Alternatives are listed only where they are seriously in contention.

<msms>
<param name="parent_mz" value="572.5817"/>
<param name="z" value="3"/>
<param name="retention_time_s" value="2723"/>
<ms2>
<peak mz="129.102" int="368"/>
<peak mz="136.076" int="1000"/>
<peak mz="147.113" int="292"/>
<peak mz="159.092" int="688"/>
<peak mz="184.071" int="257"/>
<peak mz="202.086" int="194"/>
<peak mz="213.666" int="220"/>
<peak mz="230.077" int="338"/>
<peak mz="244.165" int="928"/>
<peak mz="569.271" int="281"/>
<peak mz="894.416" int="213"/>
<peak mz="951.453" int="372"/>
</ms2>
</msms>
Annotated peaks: 129.10 y(1)-H2O+; 136.08 Y immonium; 147.11 y(1)+; 159.09 W immonium; 202.09 a(2)+; 230.08 b(2)+; 244.17 y(2)+; 569.27 y(10)++; 951.45 y(9)+
Best candidate: NDDYAWGPHDTEAPK
Assignment confidence: fairly high
Modified residues: none
Chemical formula: C75H102N20O27
Calculated monoisotopic mass: 1714.7223 Da
Error: +0.5 ppm
Explained intensity: 87%
Precursor neutral mass: 1714.723 Da

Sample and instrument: The specimen is from Microbacterium sp. Experimental condition: strain: Viu2A. Protein digestion was performed with trypsin. Mass spectrometer: Q Exactive HF.